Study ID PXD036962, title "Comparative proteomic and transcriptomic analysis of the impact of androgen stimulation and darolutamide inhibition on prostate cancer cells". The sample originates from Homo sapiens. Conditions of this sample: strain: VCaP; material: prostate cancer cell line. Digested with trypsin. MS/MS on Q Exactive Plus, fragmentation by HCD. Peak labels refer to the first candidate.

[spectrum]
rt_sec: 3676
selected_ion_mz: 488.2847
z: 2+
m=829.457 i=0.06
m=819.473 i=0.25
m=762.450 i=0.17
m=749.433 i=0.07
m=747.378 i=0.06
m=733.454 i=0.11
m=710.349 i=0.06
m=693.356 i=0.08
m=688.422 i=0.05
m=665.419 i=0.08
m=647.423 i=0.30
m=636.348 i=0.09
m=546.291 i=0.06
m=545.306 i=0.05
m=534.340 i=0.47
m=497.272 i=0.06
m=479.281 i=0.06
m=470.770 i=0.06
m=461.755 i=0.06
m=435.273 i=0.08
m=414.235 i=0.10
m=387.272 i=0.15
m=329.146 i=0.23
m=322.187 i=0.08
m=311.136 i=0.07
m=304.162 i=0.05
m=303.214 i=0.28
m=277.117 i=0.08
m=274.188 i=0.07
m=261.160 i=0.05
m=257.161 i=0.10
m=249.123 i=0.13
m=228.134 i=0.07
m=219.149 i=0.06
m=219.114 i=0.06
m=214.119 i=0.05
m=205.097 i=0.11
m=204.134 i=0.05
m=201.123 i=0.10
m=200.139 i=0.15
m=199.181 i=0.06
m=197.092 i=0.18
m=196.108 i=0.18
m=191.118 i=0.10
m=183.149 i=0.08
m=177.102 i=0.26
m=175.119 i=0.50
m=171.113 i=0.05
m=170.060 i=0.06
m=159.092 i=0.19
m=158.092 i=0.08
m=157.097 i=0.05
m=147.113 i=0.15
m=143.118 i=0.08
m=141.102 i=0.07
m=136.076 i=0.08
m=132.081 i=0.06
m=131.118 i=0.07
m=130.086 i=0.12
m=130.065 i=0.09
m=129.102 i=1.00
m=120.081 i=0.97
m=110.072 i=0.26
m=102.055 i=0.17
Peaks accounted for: y1 175.119 | y2 274.188 | y3 387.272 | y4 534.340 | y5 647.423 | y6 762.450 | y7 819.473 | b1 157.097 | b2 214.119 | b3 329.146 | y1-NH3 158.092 | y2-NH3 257.161 | b2-H2O 196.108 | b2-NH3 197.092 | b3-H2O 311.136 | a1 129.102 | prec-H2O^2+ 479.281 | internal-IF 261.160 | Imm-F 120.081
Peptide call: [Formyl]-KGDIFLVR
P(correct): 0.90
Mods: formylation on the N-terminus; Formula: C45H74N12O12; Calculated mass: 974.5549 Da; Mass error: -0.1 ppm; Matched intensity: 53%; Backbone bonds with an ion: 7 of 7; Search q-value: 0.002; Protein match: Transitional endoplasmic reticulum ATPase (VCP, P55072); Neutral mass: 974.555 Da; Residues the ladder does not order: none